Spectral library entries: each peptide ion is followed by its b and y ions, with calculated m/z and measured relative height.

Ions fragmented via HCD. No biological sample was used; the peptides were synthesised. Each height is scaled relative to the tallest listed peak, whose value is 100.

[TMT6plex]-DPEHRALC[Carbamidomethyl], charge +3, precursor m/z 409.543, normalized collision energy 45
	179.048(28) [y1]
	292.133(2) [y2]
	328.668(1) [y5²⁺]
	345.197(100) [b1]
	354.679(4) [b4²⁺]
	432.730(14) [b5²⁺]
	442.250(10) [b2]
	468.248(2) [b6²⁺]
	519.271(6) [y4]
	571.292(17) [b3]
	656.330(8) [y5]
	708.351(2) [b4]
	785.372(2) [y6]

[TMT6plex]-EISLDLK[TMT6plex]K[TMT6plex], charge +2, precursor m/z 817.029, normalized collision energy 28
	359.213(81) [b1]
	376.276(41) [y1]
	472.297(38) [b2]
	481.326(8) [y4²⁺]
	537.868(5) [y5²⁺]
	559.329(31) [b3]
	581.384(10) [y6²⁺]
	629.395(16) [b7²⁺]
	637.926(32) [y7²⁺]
	672.413(15) [b4]
	733.534(27) [y2]
	787.440(100) [b5]
	846.618(96) [y3]
	900.524(18) [b6]
	961.645(33) [y4]
	1074.729(19) [y5]
	1161.761(53) [y6]
	1257.782(20) [b7]
	1274.845(40) [y7]

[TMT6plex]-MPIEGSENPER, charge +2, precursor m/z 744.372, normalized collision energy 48
	175.119(100) [y1]
	304.162(3) [y2]
	361.211(67) [b1]
	401.214(26) [y3]
	458.263(10) [b2]
	515.257(15) [y4]
	571.348(9) [b3]
	644.300(2) [y5]
	700.390(5) [b4]
	731.332(1) [y6]
	757.412(4) [b5]
	788.353(9) [y7]
	844.444(2) [b6]
	917.396(3) [y8]
	973.486(1) [b7]
	1030.480(2) [y9]
	1127.533(4) [y10]